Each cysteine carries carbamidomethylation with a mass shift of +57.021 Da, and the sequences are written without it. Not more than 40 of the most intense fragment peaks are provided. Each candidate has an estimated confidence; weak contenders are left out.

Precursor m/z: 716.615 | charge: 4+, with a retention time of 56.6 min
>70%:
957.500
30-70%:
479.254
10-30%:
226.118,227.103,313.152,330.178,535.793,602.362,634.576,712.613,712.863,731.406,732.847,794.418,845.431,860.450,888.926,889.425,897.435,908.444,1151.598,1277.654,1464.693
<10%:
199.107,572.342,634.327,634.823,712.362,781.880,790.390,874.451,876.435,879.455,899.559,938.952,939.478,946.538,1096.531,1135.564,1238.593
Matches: {"[Carbamyl]-KASPEAASTPRDPIDVDLPEEAERVK": 0.90}
Modifications: carbamylation on the N-terminus | Molecular formula: C121H199N35O45 | Theoretical neutral mass: 2862.4359 Da | Protein: Protein PML (PML, P29590) | Protein positions: 401-426 | Measured neutral mass: 2862.431 Da | Residues whose order the peaks leave open: K1-S3, P4-D15, V16-D17, A22-K26
Identified fragments: 957.50: y(8); 479.25: y(8)++; 731.41: y(6); 889.43: b(17)-NH3++ iso1; 860.45: y(7); 845.43: y(23)+++; 888.93: b(17)-NH3++; 535.79: y(9)++; 897.44: b(17)++; 712.86: prec-NH3++++ iso2; 712.61: prec-NH3++++ iso1; 602.36: y(5); 313.15: b(3)-NH3; 227.10: int PE; 330.18: b(3); 226.12: b(2)-NH3; 634.82: y(11)-NH3++ iso1; 199.11: int TP; 790.39: b(15)++; 712.36: prec-NH3++++; 634.33: y(11)-NH3++; 781.88: b(15)-NH3++

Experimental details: The biological material was derived from Homo sapiens. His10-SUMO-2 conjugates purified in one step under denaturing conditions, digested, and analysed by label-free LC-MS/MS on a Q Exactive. The sample: strain: U2OS; treatment: untreated; time: 0 h; extract: His10-SUMO-2 conjugate purification (denaturing). The protease used was trypsin. Fragmentation was done with HCD.